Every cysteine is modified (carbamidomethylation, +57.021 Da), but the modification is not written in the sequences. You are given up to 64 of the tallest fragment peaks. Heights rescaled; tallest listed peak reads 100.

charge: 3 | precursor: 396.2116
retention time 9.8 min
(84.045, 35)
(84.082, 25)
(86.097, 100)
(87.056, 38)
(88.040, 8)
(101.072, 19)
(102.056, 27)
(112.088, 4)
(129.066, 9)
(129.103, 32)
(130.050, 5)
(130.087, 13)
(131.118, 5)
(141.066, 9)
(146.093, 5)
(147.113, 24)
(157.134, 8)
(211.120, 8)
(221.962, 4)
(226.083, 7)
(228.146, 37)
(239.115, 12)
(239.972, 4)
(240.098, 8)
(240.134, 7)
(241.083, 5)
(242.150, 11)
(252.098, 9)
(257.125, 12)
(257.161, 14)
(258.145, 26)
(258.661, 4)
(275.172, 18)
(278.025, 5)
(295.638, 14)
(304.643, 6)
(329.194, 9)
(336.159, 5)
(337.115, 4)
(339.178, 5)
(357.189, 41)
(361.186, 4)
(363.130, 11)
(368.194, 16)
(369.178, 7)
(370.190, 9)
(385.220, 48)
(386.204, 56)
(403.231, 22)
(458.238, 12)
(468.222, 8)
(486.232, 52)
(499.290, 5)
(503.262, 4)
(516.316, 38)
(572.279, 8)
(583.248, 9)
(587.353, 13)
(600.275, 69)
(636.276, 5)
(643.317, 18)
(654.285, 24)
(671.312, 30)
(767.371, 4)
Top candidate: RAEENALQQK
P(correct): 0.99
Elemental formula: C48H83N17O18 | Monoisotopic mass: 1185.6102 Da | Precursor mass error: +2.3 ppm | Intensity explained: 83% | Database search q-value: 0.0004 | Protein's organism: Homo sapiens
Assignments: 84.045 imm. E-H2O, 84.082 imm. K-NH3, 86.097 imm. L/I, 87.056 imm. N, 101.072 imm. Q, 102.056 imm. E, 112.088 imm. R-NH3, 129.103 y1-H2O, 130.087 y1-NH3, 147.113 y1, 211.120 b2-NH3, 228.146 b2, 242.150 LQ internal, 257.125 QQ internal, 257.161 y2-H2O, 258.145 y2-NH3, 258.661 y4++, 275.172 y2, 329.194 a3, 336.159 b6++, 339.178 b3-H2O, 357.189 b3, 385.220 y3-H2O, 386.204 y3-NH3, 403.231 y3, 458.238 a4, 468.222 b4-H2O, 486.232 b4, 499.290 y4-NH3, 516.316 y4, 572.279 a5, 583.248 b5-NH3, 587.353 y5, 600.275 b5, 643.317 a6, 654.285 b6-NH3, 671.312 b6, 767.371 b7-NH3

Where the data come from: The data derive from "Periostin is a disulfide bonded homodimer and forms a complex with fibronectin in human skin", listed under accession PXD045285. Taxonomy: Homo sapiens. The protease here was trypsin. Acquisition details: instrument Orbitrap Eclipse, fragmentation HCD.